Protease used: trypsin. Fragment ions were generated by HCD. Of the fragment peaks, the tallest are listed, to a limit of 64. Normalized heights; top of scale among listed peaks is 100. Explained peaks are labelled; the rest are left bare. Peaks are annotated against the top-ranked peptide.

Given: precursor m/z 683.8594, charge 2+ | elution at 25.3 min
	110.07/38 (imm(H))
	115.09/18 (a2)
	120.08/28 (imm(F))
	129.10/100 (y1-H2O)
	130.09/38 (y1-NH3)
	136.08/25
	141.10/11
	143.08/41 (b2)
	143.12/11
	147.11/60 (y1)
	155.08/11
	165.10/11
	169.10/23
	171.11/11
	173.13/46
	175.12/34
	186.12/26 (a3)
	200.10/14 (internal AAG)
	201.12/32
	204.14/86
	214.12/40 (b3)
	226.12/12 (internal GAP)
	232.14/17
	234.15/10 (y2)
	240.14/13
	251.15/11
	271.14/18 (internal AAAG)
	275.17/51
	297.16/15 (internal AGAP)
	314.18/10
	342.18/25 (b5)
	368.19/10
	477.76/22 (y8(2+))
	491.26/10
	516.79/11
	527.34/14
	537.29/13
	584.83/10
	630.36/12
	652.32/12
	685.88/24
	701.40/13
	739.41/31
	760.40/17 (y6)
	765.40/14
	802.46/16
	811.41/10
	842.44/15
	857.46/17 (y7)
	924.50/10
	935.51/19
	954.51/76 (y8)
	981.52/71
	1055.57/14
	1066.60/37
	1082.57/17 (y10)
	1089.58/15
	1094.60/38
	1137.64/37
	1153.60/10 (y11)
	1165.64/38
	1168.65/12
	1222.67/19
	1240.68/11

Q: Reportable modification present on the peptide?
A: No, nothing to report.

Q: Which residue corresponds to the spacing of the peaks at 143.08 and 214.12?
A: Spacing 71.04 -> alanine (A), residue mass 71.04.

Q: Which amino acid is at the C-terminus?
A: Lysine, symbol K.

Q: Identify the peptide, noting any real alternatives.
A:
- AAAAGAPPHFELSK (confidence 99%)

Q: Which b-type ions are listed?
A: b2, b3 and b5.

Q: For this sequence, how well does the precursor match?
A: The computed m/z is 683.8593; the error is therefore +0.1 ppm.

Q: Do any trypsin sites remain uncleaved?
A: Zero missed sites.

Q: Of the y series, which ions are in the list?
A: y1, y2, y6, y7, y8, y10 and y11.